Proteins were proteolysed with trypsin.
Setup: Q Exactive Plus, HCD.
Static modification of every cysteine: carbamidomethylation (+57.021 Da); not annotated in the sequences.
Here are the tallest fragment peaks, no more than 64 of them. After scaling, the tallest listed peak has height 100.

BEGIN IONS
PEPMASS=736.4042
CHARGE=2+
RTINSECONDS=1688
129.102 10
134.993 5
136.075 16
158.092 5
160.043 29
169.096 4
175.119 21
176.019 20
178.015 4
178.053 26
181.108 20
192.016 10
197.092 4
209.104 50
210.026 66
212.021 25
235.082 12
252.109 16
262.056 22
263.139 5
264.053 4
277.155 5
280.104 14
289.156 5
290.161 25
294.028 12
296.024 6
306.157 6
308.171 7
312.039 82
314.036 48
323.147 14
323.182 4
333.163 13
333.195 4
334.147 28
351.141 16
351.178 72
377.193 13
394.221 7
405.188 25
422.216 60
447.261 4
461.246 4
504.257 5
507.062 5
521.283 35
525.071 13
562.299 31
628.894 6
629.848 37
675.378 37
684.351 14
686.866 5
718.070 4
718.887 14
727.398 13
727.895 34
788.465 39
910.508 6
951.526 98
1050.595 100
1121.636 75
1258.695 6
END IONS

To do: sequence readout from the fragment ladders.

The 2+ precursor at m/z 736.4042 corresponds to a neutral mass of 1470.794 Da.

y ladder, starting at 19.018 for water plus a proton, read from the C-terminus:
y1 175.119: +156.101 = R
y3 333.195: +158.076 = tentatively A + S, or G + T, order unknown
y4 461.246: +128.051 = Q
y5 562.299: +101.053 = T
y6 675.378: +113.079 = L/I
y7 788.465: +113.087 = L/I
y8 951.526: +163.061 = Y
y9 1050.595: +99.069 = V
y10 1121.636: +71.041 = A
y11 1258.695: +137.059 = H
The gap from the last y ion to the whole peptide (MH+) is 213.11, which corresponds to tentatively G + R, or N + V, order unknown

b ions, from the N-terminus, starting at a proton (1.007):
b ion 351.178: +350.171 = unidentified residues
b ion 422.216: +71.038 = A
b ion 521.283: +99.067 = V
b ion 684.351: +163.068 = Y
b ion 910.508: +226.157 = possibly L/I + L/I

The steps fix [213.11]HAVYLLTQ[158.076]R, where a mass stands for residues that they leave open. L is written for L/I.

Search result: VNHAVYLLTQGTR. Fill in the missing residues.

213.11 = VN (calculated 213.111)
158.076 = GT (calculated 158.069)
Calculated mass 1470.794 Da; observed 1470.794 Da.

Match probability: 0.99
Peak assignments:
175.119,y1
333.195,y3
461.246,y4
562.299,y5
675.378,y6
788.465,y7
951.526,y8
1050.595,y9
1121.636,y10
1258.695,y11
629.848,y11++
686.866,y12++
351.178,b3
422.216,b4
521.283,b5
684.351,b6
910.508,b8
158.092,y1-NH3
197.092,b2-NH3
333.163,b3-H2O
334.147,b3-NH3
405.188,b4-NH3
504.257,b5-NH3
323.182,a3
394.221,a4
727.398,p-H2O++
727.895,p-NH3++
181.108,int(HA-CO)
209.104,int(HA)
252.109,int(NH)
263.139,int(VY)
277.155,int(YL)
308.171,int(HAV)
323.147,int(NHA)
447.261,int(AVYL)
136.075,imm. Y